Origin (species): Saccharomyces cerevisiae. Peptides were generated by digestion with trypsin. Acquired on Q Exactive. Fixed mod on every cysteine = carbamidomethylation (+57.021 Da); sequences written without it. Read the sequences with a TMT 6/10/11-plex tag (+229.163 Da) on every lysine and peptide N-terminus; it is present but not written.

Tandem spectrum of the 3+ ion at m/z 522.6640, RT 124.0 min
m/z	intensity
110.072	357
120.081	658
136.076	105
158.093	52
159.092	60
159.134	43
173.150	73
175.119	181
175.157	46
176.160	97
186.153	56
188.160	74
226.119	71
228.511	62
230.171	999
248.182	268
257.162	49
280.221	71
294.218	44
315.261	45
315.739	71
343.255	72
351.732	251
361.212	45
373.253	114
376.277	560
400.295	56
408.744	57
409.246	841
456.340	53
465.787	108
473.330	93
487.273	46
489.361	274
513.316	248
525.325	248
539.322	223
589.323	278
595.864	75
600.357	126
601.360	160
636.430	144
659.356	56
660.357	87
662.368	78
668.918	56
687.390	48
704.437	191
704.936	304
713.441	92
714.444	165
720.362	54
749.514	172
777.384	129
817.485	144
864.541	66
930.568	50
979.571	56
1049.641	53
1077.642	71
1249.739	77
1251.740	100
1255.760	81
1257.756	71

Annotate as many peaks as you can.
120.081 -> immonium F, 230.171 -> tag ion, 294.218 -> b1++, 351.732 -> b2++, 376.277 -> y1+, 409.246 -> b3++, 465.787 -> b4++, 489.361 -> y2+, 539.322 -> b5++, 595.864 -> b6++, 636.430 -> y3+, 749.514 -> y4+, 817.485 -> b3+, 864.541 -> y5+, 930.568 -> b4+, 979.571 -> y6+, 1049.641 -> a5+, 1077.642 -> b5+

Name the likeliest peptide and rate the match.
KDDLFIK
How sure: secure, 99%
Runners-up: none

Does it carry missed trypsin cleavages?
1, namely after K1.

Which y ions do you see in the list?
y1, y2, y3, y4, y5 and y6.